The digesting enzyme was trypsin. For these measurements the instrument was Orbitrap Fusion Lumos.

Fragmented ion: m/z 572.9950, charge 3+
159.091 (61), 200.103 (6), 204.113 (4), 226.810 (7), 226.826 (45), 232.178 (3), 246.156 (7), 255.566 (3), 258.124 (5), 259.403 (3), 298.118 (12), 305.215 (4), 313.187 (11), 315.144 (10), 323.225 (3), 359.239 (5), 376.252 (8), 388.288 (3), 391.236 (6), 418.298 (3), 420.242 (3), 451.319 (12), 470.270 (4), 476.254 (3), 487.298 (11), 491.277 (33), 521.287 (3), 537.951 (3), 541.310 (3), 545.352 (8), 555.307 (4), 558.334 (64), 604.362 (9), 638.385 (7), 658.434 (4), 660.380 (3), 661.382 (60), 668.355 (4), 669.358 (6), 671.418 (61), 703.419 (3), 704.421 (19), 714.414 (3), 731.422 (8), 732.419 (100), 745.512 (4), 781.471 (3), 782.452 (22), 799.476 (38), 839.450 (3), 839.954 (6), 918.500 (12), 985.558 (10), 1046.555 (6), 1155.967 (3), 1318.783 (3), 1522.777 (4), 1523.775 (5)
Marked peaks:
159.09 immonium W
200.10 int(AQ)
246.16 y2
258.12 int(AW)
305.22 whole tag
313.19 int(QIA)
315.14 int(WQ)
359.24 y3
376.25 b1
470.27 y4-17
487.30 y4
491.28 b2
541.31 y5-17
558.33 y5
604.36 b3
661.38 b4
671.42 y6
704.42 a5
714.41 b5-18
732.42 b5
782.45 y7-17
799.48 y7
918.50 b6
985.56 y8
1046.56 b7
Best match: [+304.2071]-ADLGAWQIAQLAR
Confidence: near certain
Mods: a TMTpro tag on the N-terminus; Chemical formula: C71[13C]7H126N20[15N]2O21; Share of listed intensity explained: 75%; Cleavages seen: 11 of 12; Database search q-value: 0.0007